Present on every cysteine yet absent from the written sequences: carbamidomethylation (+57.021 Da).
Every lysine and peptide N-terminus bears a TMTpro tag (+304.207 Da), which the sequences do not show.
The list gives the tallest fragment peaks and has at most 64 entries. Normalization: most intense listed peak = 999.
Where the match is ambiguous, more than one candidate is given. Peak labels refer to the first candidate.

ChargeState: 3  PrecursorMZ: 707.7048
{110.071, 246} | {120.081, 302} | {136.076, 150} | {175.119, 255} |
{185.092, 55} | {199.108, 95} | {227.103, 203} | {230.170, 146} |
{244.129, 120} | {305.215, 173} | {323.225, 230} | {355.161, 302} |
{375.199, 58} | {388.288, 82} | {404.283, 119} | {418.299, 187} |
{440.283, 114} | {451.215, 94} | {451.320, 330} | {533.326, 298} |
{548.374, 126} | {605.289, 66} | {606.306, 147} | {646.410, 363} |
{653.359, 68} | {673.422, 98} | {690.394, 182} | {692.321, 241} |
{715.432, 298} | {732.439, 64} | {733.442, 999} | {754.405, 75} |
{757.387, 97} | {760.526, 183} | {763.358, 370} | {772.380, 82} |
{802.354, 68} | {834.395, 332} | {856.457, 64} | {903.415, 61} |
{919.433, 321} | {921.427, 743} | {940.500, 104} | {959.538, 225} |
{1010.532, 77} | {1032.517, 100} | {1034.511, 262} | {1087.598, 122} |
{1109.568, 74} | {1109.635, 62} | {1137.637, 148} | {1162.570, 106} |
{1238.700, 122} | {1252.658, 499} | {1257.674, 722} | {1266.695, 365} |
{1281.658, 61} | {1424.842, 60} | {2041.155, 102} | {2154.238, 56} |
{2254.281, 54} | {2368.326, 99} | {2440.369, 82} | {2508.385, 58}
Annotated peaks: y1 +R = 175.12, y3 +AE = 375.20, y5 +TE = 605.29, y6 +S = 692.32, y7 +A = 763.36, y8 +A = 834.40, y9 +S = 921.43, y10 +L = 1034.51, y11 +Q = 1162.57, b1 +V = 404.28, b2 +E = 533.33, b3 +I = 646.41, b4 +S = 733.44, b6 +PE = 959.54, b7 +Q = 1087.60, y9-H2O = 903.42, b4-H2O = 715.43, internal SP = 185.09, internal PE-CO = 199.11, internal PE = 227.10, internal PEQ = 355.16, cleaved tag = 305.22
Proposed sequence: VEISPEQLSAASTEAER
Match probability: 99%
Competing matches: n/a
Calculated monoisotopic mass: 2120.0922 Da

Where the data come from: In terms of species, the sample is from Rattus norvegicus. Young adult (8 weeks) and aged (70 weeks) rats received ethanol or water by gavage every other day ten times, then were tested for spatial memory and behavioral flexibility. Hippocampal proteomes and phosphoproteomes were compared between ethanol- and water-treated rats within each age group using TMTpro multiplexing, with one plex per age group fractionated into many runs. The protease used was trypsin. MS/MS acquired on Q Exactive HF.